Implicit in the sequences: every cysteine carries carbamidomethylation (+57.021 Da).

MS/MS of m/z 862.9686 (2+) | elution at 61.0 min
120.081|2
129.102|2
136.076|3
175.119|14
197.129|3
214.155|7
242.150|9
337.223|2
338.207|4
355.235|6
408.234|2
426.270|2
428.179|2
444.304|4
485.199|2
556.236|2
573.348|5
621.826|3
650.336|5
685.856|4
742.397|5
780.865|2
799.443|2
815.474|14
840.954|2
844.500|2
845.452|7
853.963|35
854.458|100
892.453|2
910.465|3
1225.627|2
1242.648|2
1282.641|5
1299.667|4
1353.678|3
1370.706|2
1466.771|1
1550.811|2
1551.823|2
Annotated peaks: y1 +R (175.12); y3 +LR (444.30); y4 +E (573.35); y6 +LE (815.47); y10 (1242.65); y10^2 (621.83); y11 +G (1299.67); y11^2 (650.34); y12 +A (1370.71); y12^2 (685.86); y13^2 +L (742.40); b2 +QL (242.15); b3 +L (355.24); b4 +A (426.27); b9 (910.47); b14 (1550.81); y10-17 (1225.63); y11-17 (1282.64); y12-17 (1353.68); y13-17 (1466.77); b3-18 (337.22); b3-17 (338.21); b9-18 (892.45); a2 (214.16); p-18^2 (853.96); p-17^2 (854.46); int(PNTD) (428.18); b14 M+1 (1551.82)
Candidates:
1) QLLAGPNTDLEELRR, 99%
Modified residues: none
Molecular formula: C73H125N23O25
Monoisotopic mass: 1723.9217 Da
Bonds covered: 8 of 14
Source protein: TBC1 domain family member 22A (TBC1D22A, Q8WUA7)
Residues: 203-217
Observed mass: 1723.923 Da
Order not shown by the fragments: Q1-L2, P6-D9, L10-E11, L13-R14

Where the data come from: The sample was taken from Homo sapiens. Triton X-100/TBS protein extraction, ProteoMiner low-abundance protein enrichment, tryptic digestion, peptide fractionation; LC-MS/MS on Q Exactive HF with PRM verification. Recorded for this sample: material: bladder tissue; method: LC-MS/MS, Q Exactive HF. Digestion protease: trypsin. The experiment used HCD for fragmentation.